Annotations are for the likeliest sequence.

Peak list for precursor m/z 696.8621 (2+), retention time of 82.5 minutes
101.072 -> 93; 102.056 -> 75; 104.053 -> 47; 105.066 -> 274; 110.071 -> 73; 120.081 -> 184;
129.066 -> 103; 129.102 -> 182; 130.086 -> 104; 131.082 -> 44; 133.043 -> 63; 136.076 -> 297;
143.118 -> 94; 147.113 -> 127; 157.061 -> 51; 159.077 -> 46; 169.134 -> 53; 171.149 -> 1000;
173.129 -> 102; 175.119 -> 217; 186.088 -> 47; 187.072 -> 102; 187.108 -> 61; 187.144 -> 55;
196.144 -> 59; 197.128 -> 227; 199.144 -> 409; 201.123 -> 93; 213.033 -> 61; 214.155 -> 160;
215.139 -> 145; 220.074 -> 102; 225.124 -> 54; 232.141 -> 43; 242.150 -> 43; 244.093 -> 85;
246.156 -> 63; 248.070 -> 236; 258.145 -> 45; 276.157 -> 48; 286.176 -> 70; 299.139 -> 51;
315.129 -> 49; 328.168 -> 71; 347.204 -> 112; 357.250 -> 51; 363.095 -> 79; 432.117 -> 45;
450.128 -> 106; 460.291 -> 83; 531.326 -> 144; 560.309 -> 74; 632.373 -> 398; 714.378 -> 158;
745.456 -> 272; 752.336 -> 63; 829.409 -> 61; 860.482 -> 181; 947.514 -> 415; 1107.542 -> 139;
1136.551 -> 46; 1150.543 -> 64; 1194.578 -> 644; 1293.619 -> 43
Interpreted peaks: 133.04: imm(C(cam)) | 171.15: a2 | 175.12: y1 | 187.11: internal-VS | 187.14: internal-IT-28 | 197.13: internal-IT-18 | 199.14: b2 | 215.14: internal-IT | 220.07: internal-SC[Carbamidomethyl]-28 | 246.16: y2 | 248.07: internal-SC[Carbamidomethyl] | 286.18: b3 | 347.20: y3 | 363.10: internal-C[Carbamidomethyl]SD | 450.13: internal-SC[Carbamidomethyl]SD | 460.29: y4 | 531.33: y5 | 632.37: y6 | 745.46: y7 | 860.48: y8 | 947.51: y9 | 1107.54: y10 | 1194.58: y11
Best candidate: VVSC[Carbamidomethyl]SDITALTAR
Reliability: 99%
Molecular formula: C57H101N17O21S; Monoisotopic mass: 1391.7079 Da; Cleavages seen: 11 of 12; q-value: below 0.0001; Residues the ladder does not order: none

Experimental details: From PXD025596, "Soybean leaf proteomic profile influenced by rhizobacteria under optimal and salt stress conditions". Sample organism: Glycine max. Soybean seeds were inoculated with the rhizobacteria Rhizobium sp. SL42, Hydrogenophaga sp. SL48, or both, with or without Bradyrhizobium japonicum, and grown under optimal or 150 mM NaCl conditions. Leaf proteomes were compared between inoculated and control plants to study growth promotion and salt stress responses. Conditions of this sample: material: leaf; setting: growth chamber, vermiculite; time: 28 days after planting. The protease used was trypsin. Spectra from Q Exactive HF.